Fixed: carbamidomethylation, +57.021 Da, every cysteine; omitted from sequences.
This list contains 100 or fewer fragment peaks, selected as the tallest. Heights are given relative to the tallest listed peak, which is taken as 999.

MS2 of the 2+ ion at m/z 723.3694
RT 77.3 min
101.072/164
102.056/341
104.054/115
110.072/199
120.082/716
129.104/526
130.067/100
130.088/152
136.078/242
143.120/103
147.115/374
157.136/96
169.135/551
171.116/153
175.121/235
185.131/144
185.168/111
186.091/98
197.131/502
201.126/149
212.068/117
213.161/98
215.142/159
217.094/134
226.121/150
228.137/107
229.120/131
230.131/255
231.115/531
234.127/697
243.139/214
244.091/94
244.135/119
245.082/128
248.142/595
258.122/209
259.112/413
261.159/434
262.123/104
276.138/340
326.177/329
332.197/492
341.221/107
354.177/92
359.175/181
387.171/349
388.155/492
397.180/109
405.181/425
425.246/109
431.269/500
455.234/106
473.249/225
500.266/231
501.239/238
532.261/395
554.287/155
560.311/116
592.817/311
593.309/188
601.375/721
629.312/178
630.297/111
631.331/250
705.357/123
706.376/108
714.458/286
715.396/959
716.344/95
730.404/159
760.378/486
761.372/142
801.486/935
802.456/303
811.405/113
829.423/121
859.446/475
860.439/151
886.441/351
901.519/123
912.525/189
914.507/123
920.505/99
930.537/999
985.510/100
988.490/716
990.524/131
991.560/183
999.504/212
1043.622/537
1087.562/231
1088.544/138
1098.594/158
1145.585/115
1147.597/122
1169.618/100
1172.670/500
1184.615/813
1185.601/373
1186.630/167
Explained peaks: imm. E 102.056 | imm. M 104.054 | imm. F 120.082 | y1 175.121 | a2 234.127 | b2 262.123 | b3 359.175 | y4 532.261 | y10++ 592.817 | y5 631.331 | y6 760.378 | y7 859.446 | y8 988.490 | y9 1087.562 | y10 1184.615
Sequence: NFPVEVEVPMER
Probability: 99%
Molecular formula: C64H100N16O20S
Share of listed intensity explained: 22%
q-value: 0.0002
Taxon: Homo sapiens
Precursor neutral mass: 1444.724 Da
Termini: one end was not made by the enzyme

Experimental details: Source species: Homo sapiens. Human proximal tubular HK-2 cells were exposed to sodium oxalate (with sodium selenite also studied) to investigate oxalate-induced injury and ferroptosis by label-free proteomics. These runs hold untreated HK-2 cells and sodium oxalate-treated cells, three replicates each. Sample conditions: strain: HK-2; material: cells; treatment: sodium oxalate. The protease used was trypsin. Measured on Q Exactive (HCD).